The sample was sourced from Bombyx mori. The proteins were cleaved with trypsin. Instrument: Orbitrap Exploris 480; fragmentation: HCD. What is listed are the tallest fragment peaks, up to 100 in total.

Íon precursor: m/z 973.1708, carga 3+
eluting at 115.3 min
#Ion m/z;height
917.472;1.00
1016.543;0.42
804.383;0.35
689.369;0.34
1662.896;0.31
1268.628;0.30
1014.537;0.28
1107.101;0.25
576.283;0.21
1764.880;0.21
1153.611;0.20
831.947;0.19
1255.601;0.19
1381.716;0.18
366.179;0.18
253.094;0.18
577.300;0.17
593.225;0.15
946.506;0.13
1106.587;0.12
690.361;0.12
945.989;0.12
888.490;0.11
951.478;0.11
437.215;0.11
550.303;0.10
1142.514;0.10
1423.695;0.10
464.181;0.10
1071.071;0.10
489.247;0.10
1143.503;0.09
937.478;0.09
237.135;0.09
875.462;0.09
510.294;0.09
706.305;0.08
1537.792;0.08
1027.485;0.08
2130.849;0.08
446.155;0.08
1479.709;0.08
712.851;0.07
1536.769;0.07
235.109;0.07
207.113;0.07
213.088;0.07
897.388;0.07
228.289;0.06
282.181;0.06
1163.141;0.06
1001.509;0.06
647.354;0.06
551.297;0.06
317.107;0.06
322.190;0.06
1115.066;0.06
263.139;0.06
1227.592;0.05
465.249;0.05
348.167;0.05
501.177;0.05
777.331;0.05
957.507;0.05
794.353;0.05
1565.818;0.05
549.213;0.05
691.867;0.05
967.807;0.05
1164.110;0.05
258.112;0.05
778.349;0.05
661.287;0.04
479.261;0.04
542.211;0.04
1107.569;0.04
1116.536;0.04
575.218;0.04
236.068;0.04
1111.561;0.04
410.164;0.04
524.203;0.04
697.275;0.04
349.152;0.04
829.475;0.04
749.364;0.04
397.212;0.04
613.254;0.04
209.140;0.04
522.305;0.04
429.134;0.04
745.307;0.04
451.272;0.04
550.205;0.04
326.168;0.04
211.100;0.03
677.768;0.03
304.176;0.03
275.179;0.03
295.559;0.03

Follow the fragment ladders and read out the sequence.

Precursor (3+) at m/z 973.1708: neutral mass 2916.491 Da.

Reading the y ions from the C-terminus, with water plus a proton (19.018) as the start:
y(n) 489.247: +470.229 = an unassigned stretch
y(n) 576.283: +87.036 = S
y(n) 689.369: +113.086 = L/I
y(n) 804.383: +115.014 = D
y(n) 917.472: +113.089 = L/I
y(n) 1016.543: +99.071 = V
y(n) 1153.611: +137.068 = H
y(n) 1268.628: +115.017 = D
y(n) 1381.716: +113.088 = L/I
y(n) 1565.818: +184.102 = tentatively A + L/I, or P + S, order unknown
Final y -> MH+: 1351.68 = an unassigned stretch

The b ions, taken from the N-terminus, build up from a proton (1.007):
b2 235.109: +234.102 = tentatively A + Y, or F + S, or H + P, order unknown
b3 349.152: +114.043 = N
b4 464.181: +115.029 = D
b5 593.225: +129.044 = E
b6 706.305: +113.080 = L/I
b7 777.331: +71.026 = A
b9 1027.485: +250.154 = tentatively H + L/I, order unknown
b10 1142.514: +115.029 = D
b11 1255.601: +113.087 = L/I
b13 1423.695: +168.094 = tentatively A + P, order unknown
b14 1536.769: +113.074 = L/I
b16 1764.880: +228.111 = tentatively D + L/I, or E + V, or M + P, order unknown

Joining the ladders at b 1255.601 and y 1565.818: 97.09 = P
Joining the ladders at b 1423.695 and y 1565.818: 71.01 = A

So far the sequence reads [234.102]NDELA[250.154]DLPALLDHVLDLS[470.229], with masses in place of the unread parts. I and L are not distinguished.

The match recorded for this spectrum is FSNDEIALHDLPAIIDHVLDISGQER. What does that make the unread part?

FS weighs 234.100, for the gap of 234.102.
LH weighs 250.143, for the gap of 250.154.
GQER weighs 470.224, for the gap of 470.229.
Whole peptide: calculated 2916.462 Da, measured 2916.491.

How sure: 0.90
Labelled peaks: [(489.247, "y4"), (576.283, "y5"), (689.369, "y6"), (804.383, "y7"), (917.472, "y8"), (1016.543, "y9"), (1153.611, "y10"), (577.300, "y10^2"), (1268.628, "y11"), (1381.716, "y12"), (1565.818, "y14"), (1662.896, "y15"), (831.947, "y15^2"), (888.490, "y16^2"), (945.989, "y17^2"), (1014.537, "y18^2"), (1071.071, "y19^2"), (1106.587, "y20^2"), (1163.141, "y21^2"), (235.109, "b2"), (349.152, "b3"), (464.181, "b4"), (593.225, "b5"), (706.305, "b6"), (777.331, "b7"), (1027.485, "b9"), (1142.514, "b10"), (1255.601, "b11"), (1423.695, "b13"), (1536.769, "b14"), (1764.880, "b16"), (951.478, "b17^2"), (1115.066, "b20^2"), (937.478, "y17-17^2"), (575.218, "b5-18"), (207.113, "a2"), (209.140, "int(HV-28)"), (237.135, "int(HV)"), (253.094, "int(HD)"), (258.112, "int(QE)"), (282.181, "int(LPA)"), (322.190, "int(ALH)"), (366.179, "int(LHD)"), (397.212, "int(DLPA)"), (437.215, "int(ALHD)"), (446.155, "int(SNDE)"), (465.249, "int(IDHV)"), (479.261, "int(LHDL)"), (510.294, "int(PAIID)"), (647.354, "int(PAIIDH)")]